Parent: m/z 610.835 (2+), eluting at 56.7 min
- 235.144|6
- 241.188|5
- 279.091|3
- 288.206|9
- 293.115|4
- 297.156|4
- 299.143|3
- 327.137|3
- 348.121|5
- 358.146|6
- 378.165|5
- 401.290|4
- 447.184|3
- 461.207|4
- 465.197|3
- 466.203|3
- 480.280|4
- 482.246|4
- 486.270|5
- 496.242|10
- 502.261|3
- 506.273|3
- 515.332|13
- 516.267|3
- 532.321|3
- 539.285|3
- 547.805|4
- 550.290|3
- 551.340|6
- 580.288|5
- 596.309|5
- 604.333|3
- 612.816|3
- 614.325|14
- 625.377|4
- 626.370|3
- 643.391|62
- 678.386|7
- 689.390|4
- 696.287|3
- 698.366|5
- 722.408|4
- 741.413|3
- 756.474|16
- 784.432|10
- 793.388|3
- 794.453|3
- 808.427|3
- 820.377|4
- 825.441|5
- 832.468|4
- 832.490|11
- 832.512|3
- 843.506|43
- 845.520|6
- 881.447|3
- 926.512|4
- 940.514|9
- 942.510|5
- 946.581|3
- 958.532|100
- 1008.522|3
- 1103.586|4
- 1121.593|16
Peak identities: 288.206 = y2 +LR, 401.290 = y3 +I, 515.332 = y4 +N, 643.391 = y5 +Q, 756.474 = y6 +I, 843.506 = y7 +S, 958.532 = y8 +D, 1121.593 = y9 +Y, 378.165 = b3 +VYD, 465.197 = b4 +S, 820.377 = b7 +IQN, 626.370 = y5-NH3, 940.514 = y8-H2O, 1103.586 = y9-H2O, 447.184 = b4-H2O, 235.144 = a2
Candidate: VYDSIQNILR
Confidence: 0.99
Alternative assignments: none close
Intensity explained: 57% | Bonds covered: 8 of 9 | Termini: one end was not made by the enzyme

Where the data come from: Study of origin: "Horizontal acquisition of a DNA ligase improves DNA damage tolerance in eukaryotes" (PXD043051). This sample is of Adineta vaga origin. Conditions of this sample: material: whole animal soluble protein extract. enzyme=trypsin. Instrument of acquisition: timsTOF Pro.